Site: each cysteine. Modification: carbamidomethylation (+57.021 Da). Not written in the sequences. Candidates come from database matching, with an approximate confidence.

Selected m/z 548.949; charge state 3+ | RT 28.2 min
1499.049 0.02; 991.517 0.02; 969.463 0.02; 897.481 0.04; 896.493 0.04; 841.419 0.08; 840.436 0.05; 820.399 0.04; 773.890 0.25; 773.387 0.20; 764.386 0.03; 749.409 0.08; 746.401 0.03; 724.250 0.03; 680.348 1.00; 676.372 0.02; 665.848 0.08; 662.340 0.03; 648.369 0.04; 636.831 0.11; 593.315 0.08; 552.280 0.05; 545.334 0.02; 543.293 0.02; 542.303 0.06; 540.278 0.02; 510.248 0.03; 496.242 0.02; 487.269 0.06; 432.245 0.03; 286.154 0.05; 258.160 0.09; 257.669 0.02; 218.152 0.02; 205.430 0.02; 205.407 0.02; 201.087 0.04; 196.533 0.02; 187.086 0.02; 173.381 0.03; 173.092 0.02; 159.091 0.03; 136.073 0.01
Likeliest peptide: VWSSPDLDREVVSR [0.90]
Mods: none; Elemental formula: C71H113N21O24; Calculated mass: 1643.8267 Da; Neutral mass: 1643.825 Da; Residues whose order the peaks leave open: P5-R14
Interpreted peaks:
mz,ion
593.32,y10 2+
636.83,y11 2+
680.35,y12 2+
773.39,y13 2+
286.15,b2
764.39,y13-H2O 2+
258.16,a2
159.09,immonium W
773.89,y13 2+ isotope

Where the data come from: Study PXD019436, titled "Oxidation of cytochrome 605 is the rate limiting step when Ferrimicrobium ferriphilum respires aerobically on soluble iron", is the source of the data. Origin (species): Ferrimicrobium acidiphilum DSM 19497. Sample conditions: strain: DSM 19497; material: cells. For digestion, trypsin was used. The spectra come from Orbitrap Fusion, and fragmentation was by HCD.